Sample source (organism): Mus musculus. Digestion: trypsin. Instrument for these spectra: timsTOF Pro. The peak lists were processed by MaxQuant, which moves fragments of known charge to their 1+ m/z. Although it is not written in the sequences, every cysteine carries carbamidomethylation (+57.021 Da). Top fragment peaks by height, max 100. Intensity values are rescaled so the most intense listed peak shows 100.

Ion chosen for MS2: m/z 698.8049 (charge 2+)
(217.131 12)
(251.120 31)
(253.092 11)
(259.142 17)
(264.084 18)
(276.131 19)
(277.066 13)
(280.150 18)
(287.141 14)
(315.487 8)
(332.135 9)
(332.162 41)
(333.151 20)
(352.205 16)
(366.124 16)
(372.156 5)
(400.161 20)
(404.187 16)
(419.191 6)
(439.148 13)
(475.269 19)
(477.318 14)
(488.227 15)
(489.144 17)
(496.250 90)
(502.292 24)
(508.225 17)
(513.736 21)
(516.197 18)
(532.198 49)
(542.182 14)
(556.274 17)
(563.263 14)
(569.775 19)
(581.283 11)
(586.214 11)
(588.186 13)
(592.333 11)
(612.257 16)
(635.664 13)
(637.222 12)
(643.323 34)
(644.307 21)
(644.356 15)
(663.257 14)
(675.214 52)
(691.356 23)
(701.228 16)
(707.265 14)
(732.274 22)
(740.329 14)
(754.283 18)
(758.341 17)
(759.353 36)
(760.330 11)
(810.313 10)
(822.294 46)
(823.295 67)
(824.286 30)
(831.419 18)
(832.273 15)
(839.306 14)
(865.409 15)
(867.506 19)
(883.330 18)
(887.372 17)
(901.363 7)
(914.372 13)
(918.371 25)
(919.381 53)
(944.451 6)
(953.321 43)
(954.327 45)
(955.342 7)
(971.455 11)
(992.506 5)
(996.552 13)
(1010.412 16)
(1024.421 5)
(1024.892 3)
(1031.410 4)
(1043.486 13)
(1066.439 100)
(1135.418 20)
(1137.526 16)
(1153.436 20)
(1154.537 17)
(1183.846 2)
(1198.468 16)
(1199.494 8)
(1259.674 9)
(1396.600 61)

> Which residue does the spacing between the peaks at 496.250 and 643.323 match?
Difference 147.073, in line with phenylalanine (F) (residue mass 147.068).

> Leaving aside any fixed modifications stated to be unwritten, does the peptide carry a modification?
None to report.

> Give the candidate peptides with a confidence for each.
SLMFCDFHDPK [99%]

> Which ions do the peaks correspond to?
[(332.162, "b3"), (496.250, "y4"), (643.323, "y5"), (740.329, "y6-H2O"), (754.283, "b6"), (758.341, "y6"), (883.330, "b7-H2O"), (901.363, "b7"), (918.371, "y7"), (1135.418, "b9-H2O"), (1153.436, "b9"), (1396.600, "precursor")]

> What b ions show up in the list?
b3, b6, b7 and b9.

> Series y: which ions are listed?
y4, y5, y6 and y7.

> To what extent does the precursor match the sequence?
That is an error of +0.1 ppm, since the calculated m/z is 698.8048.

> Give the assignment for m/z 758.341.
At m/z 758.341 the ion is y6, which denotes the last 6 residues (DFHDPK), charge 1+.